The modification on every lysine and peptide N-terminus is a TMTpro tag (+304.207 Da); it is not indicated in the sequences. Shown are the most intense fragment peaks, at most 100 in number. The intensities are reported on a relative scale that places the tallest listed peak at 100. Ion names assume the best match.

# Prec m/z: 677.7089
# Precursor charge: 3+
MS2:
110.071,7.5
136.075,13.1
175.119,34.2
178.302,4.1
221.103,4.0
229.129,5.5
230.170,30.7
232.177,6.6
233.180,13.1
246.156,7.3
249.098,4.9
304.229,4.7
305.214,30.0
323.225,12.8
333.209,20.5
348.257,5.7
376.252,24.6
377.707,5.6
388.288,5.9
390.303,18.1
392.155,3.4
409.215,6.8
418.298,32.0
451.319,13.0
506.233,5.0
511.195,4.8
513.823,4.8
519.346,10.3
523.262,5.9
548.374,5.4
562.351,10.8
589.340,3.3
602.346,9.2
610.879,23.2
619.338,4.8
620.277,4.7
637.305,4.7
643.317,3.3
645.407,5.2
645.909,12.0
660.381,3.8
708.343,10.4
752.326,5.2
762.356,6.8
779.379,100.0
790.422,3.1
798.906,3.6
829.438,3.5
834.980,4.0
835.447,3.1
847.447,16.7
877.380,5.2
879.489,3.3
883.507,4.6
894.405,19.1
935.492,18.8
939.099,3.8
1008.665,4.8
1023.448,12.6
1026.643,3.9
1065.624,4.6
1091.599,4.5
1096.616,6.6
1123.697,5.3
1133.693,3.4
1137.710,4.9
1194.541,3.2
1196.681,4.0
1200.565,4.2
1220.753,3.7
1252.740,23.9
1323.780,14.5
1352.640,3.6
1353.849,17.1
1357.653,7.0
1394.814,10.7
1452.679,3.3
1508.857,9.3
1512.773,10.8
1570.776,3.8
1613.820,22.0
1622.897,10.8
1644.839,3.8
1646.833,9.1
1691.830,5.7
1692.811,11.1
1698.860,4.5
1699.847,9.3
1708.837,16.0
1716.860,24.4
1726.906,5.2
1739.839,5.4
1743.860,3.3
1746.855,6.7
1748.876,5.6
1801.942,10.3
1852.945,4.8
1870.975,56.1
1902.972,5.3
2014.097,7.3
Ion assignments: 175.119 = y1 +R, 246.156 = y2 +A, 409.215 = y3 +Y, 523.262 = y4 +N, 637.305 = y5 +N, 708.343 = y6 +A, 779.379 = y7 +A, 894.405 = y8 +D, 1023.448 = y9 +E, 1512.773 = y11 +GK, 1613.820 = y12 +T, 418.298 = b1 +I, 519.346 = b2 +T, 1008.665 = b4 +GK, 1137.710 = b5 +E, 1252.740 = b6 +D, 1323.780 = b7 +A, 1394.814 = b8 +A, 1508.857 = b9 +N, 1622.897 = b10 +N, 229.129 = y2-NH3, 506.233 = y4-NH3, 620.277 = y5-NH3, 762.356 = y7-NH3, 877.380 = y8-NH3, 798.906 = y12-NH3++, 390.303 = a1, 548.374 = a3, 392.155 = int. NNY, 562.351 = int. KE, 136.075 = immonium Y, 305.214 = whole tag
Peptide call: ITGKEDAANNYAR 0.99
Elemental formula: C75[13C]14H145N21[15N]4O28 | Theoretical neutral mass: 2030.1042 Da | Mass error: +0.3 ppm | Matched intensity: 45% | Precursor neutral mass: 2030.105 Da | Peptide ends: one end was not made by the enzyme | Order taken from the database: G3-K4

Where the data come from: Sample source (organism): Mus musculus. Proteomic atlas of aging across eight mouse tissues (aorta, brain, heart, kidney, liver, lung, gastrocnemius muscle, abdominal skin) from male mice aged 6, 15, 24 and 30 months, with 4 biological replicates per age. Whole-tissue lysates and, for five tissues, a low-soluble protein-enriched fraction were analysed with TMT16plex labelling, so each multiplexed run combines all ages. Conditions of this sample: strain: C57BL/6J; genotype: wild type; mixed in run: ages 6, 15, 24 and 30 months. Proteolysis: trypsin. These spectra were measured on Orbitrap Fusion Lumos.